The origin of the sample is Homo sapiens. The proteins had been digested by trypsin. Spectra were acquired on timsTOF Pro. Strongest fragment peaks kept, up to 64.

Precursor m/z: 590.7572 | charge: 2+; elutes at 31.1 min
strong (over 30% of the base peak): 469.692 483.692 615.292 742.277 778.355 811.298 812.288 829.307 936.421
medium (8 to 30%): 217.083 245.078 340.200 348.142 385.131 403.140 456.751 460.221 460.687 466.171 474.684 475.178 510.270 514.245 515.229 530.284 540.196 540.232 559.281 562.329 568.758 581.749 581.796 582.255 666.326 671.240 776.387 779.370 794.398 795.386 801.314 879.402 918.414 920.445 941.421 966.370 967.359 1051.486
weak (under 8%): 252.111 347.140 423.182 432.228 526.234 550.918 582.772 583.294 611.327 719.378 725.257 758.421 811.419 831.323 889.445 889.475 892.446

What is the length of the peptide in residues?
Length: 10 residues.

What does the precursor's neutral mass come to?
With 1.00728 as the proton mass, (m/z − 1.00728) × 2 = 1179.500 Da.

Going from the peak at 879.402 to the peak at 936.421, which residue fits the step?
That is a gap of 57.019, so it matches glycine (G) (residue mass 57.021).

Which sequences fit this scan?
1. DEGTYTC[+71.0371]ALH (prob. 99%)

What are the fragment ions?
217.08 = a_2, 245.08 = b_2, 340.20 = y_3, 347.14 = int TC[+71.0371]A, 385.13 = b_4-H2O, 403.14 = b_4, 460.22 = int TC[+71.0371]AL, 514.25 = y_4, 581.75 = precursor-H2O++, 582.26 = precursor-H2O++ M+1, 615.29 = y_5, 778.36 = y_6, 879.40 = y_7, 918.41 = y_8-H2O, 936.42 = y_8

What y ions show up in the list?
y3, y4, y5, y6, y7 and y8.

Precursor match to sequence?
The calculated m/z comes out at 590.7506, for an error of +11.2 ppm.